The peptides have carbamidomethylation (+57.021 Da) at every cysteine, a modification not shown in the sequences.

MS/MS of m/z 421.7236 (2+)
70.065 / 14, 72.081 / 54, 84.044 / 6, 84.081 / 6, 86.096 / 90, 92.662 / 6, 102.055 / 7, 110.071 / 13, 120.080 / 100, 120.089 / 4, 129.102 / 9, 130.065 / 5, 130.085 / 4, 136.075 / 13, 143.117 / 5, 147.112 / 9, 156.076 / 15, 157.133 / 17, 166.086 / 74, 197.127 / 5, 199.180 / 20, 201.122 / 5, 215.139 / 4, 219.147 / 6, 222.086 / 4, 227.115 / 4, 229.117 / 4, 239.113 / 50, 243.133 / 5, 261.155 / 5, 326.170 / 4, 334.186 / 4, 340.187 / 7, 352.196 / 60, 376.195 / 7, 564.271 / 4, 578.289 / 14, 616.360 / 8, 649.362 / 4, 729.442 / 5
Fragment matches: 166.09 -> y1 +F; 239.11 -> b2 +TH; 352.20 -> b3 +L; 578.29 -> b5 +PE; 334.19 -> b3-H2O; 201.12 -> int(EV-CO); 229.12 -> int(EV); 326.17 -> int(PEV); 340.19 -> int(LPE); 70.07 -> imm P; 72.08 -> imm V; 84.04 -> imm E-H2O; 86.10 -> imm L/I; 102.06 -> imm E; 110.07 -> imm H; 120.08 -> imm F
Proposed peptide: THLPEVF, 0.80

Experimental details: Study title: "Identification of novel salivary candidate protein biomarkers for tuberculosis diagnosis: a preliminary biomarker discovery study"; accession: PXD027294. Sample origin: Homo sapiens. Sample details: material: saliva. Proteins were cut into peptides with trypsin. The instrument was Q Exactive, and the fragmentation method was HCD.